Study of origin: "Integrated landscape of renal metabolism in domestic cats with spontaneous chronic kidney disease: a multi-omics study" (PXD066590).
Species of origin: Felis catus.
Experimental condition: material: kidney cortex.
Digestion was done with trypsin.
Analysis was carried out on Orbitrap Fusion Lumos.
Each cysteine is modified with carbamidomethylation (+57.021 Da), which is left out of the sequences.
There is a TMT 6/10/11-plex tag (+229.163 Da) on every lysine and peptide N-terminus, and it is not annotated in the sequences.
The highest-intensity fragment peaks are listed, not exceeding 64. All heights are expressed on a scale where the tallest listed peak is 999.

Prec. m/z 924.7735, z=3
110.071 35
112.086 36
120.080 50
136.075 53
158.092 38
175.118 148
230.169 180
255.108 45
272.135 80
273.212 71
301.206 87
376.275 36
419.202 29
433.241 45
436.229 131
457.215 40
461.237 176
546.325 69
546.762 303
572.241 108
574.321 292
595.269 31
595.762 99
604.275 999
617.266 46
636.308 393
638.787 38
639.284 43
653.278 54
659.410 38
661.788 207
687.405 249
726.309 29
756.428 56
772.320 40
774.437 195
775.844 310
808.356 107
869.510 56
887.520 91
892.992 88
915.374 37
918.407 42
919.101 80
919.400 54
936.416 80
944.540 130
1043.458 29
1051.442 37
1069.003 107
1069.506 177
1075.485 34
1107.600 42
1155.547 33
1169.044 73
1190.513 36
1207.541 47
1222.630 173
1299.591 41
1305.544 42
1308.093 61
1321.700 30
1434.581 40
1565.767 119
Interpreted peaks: y1 +R (175.118), y3 +FN (436.229), y5 +AE (636.308), y7 +GD (808.356), y8 +Q (936.416), y9++ +R (546.762), y10 +D (1207.541), y10++ (604.275), y11++ +N(deam) (661.788), y12++ +E (726.309), y13++ +V (775.844), y18++ (1043.458), b1 +A (301.206), b2 +C (461.237), b3 +L (574.321), b4 +I (687.405), b5 +S (774.437), b6 +L (887.520), b7 +G (944.540), b8 +Y (1107.600), b9 +D (1222.630), b10 +V (1321.700), b12 +EN(deam) (1565.767), b17++ (1069.003), b19++ +AE (1169.044), b21++ +FN (1299.591), y1-NH3 (158.092), y2-NH3 (272.135), y3-NH3 (419.202), y8-H2O (918.407), y9-NH3 (1075.485), y10-NH3 (1190.513), y10-H2O++ (595.269), y10-NH3++ (595.762), y11-NH3 (1305.544), y11-NH3++ (653.278), y12-NH3 (1434.581), b5-H2O (756.428), b6-H2O (869.510), a1 (273.212), a2 (433.241), a3 (546.325), a4 (659.410), p-NH3+++ (919.101), internal DRQG (457.215), imm R-NH3 (112.086), imm F (120.080), imm Y (136.075), intact tag (230.169), b17++ isotope (1069.506)
Best candidate: ACLISLGYDVEN(deam)DRQGDAEFNR (99%)
Modifications: deamidation on N12; Error: -1.3 ppm; Share of listed intensity explained: 90%; Bonds covered: 18 of 21; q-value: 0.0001; Neutral mass: 2771.299 Da